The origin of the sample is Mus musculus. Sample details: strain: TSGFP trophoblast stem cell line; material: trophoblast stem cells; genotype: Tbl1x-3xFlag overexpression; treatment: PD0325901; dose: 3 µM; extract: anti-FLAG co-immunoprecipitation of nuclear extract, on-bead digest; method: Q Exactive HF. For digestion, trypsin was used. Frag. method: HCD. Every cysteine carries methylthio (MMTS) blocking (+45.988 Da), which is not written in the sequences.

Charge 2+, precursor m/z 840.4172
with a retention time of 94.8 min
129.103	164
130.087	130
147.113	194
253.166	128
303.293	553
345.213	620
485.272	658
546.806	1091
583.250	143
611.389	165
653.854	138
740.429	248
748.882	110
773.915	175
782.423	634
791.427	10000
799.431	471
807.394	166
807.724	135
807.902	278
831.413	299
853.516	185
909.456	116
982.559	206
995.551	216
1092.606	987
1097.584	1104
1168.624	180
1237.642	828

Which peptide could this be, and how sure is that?
  LREVIEIEDAS(ph)PTK | confident, 99%

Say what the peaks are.
147.113 -> y1; 345.213 -> y3; 583.250 -> y5; 611.389 -> b5; 740.429 -> b6; 853.516 -> b7; 982.559 -> b8; 1097.584 -> b9; 1168.624 -> b10; 129.103 -> y1-H2O; 130.087 -> y1-NH3; 485.272 -> y5-H3PO4; 253.166 -> b2-NH3; 1237.642 -> b11-H3PO4; 791.427 -> prec-H3PO4++; 831.413 -> prec-H2O++

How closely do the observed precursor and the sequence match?
That is an error of +1.2 ppm, since the calculated m/z is 840.4162.

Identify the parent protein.
Transcriptional regulator ATRX (Atrx, Q61687), residues 1502 to 1515.

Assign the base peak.
The signal at m/z 791.427 is annotated prec-H3PO4++: the whole peptide after loss of phosphoric acid.